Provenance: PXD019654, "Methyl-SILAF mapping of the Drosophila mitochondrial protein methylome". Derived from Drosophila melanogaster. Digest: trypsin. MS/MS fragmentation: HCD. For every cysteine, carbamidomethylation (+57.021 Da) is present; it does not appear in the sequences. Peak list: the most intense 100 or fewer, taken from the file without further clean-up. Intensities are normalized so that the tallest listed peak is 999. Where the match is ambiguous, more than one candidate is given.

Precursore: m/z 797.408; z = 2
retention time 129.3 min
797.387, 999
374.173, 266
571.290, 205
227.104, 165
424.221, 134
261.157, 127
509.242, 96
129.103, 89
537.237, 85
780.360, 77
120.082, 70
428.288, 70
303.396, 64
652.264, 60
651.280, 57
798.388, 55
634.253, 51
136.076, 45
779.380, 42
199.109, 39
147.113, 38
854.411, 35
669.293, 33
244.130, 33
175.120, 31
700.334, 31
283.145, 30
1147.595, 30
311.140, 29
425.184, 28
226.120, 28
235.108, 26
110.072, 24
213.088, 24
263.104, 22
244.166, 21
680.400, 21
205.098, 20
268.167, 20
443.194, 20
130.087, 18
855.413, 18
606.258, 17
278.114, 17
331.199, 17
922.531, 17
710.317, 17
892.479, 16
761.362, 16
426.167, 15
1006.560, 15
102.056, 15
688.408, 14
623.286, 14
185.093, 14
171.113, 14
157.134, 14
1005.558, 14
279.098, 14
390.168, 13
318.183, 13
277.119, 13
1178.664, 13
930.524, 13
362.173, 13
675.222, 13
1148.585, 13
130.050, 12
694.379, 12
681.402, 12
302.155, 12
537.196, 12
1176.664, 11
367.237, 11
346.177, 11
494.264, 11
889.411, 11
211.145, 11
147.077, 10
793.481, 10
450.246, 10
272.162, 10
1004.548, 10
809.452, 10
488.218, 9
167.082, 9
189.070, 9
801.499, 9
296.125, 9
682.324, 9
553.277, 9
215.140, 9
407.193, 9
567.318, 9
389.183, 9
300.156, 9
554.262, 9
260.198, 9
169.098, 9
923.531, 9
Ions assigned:
ion	m/z
y1-H2O+	129.103
immonium F	120.082
y4+	428.288
y1+	147.113
y10+	1147.595
b2+	205.098
y1-NH3+	130.087
immonium E	102.056
y6+	688.408
b3+	318.183
y7+	801.499
y2+	260.198
Matches:
1) FGLEGCEIM(ox)IPALK | 90%
Modified residues: oxidation on M9
Monoisotopic mass: 1592.7942 Da
Cleavages seen: 8 of 13
Protein: 2-oxoglutarate dehydrogenase, mitochondrial (Ogdh1, A8JNU6)
Residues: 273-286
Taxon: Drosophila melanogaster
Observed mass: 1592.801 Da
Residues whose order the peaks leave open: F1-G2, G5-E7, M9-I10, P11-A12